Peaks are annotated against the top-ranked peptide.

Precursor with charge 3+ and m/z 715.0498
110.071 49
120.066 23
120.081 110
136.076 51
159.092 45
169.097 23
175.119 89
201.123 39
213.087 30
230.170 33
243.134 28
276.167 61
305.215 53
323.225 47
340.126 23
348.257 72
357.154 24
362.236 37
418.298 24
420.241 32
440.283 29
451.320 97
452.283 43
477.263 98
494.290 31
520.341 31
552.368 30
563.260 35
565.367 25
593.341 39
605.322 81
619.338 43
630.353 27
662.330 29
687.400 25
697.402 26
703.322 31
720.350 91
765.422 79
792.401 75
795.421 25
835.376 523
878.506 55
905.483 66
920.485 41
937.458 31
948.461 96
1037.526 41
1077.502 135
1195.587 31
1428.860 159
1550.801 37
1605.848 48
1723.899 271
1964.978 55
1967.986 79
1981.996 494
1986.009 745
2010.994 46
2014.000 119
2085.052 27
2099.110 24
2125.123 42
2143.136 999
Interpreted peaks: -
ID: none found
Precursor neutral mass: 2142.128 Da

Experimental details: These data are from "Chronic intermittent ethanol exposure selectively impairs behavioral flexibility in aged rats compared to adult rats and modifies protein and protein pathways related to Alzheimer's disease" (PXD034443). The sample originates from Rattus norvegicus. Recorded for this sample: material: hippocampus; time: aged (70 weeks old at start); tmt mix: ethanol gavage and water gavage rats; fraction: 1. Proteolysis was carried out with trypsin. Spectra were acquired on Q Exactive HF.